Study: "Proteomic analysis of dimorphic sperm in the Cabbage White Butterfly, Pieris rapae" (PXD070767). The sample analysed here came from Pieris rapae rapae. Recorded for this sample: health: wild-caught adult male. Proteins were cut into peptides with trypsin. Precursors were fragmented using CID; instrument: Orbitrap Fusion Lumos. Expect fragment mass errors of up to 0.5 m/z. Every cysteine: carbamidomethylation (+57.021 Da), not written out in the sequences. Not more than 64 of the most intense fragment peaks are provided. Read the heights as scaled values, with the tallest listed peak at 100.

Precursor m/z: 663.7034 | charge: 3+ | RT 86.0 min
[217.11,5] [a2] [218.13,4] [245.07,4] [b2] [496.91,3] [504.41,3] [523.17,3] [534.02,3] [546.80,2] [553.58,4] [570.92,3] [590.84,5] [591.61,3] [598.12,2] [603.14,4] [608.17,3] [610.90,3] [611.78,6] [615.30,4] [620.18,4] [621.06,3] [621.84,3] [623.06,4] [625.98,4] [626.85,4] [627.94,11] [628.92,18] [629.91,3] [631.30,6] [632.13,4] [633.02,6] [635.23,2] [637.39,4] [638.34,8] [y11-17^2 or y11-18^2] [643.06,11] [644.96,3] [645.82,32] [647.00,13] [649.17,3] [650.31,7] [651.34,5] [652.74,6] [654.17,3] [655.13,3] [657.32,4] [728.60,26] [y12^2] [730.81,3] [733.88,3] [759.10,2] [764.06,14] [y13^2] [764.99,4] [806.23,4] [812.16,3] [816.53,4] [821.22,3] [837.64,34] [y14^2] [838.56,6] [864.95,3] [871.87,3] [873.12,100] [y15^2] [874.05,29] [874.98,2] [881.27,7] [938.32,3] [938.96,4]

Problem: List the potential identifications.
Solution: LMAFAYLQNIPVVERPK - 99%

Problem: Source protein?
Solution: Uncharacterized protein (PIBRA_LOCUS8765, A0A9P0XEY5, Pieris brassicae), residues 1753 to 1769 (shared; other genes: 1).

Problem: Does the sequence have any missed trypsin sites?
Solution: No, none.

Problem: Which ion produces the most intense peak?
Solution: The peak at m/z 873.12 belongs to y15^2, i.e. the last 15 residues (AFAYLQNIPVVERPK), charge 2+.

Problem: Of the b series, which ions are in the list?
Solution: b2.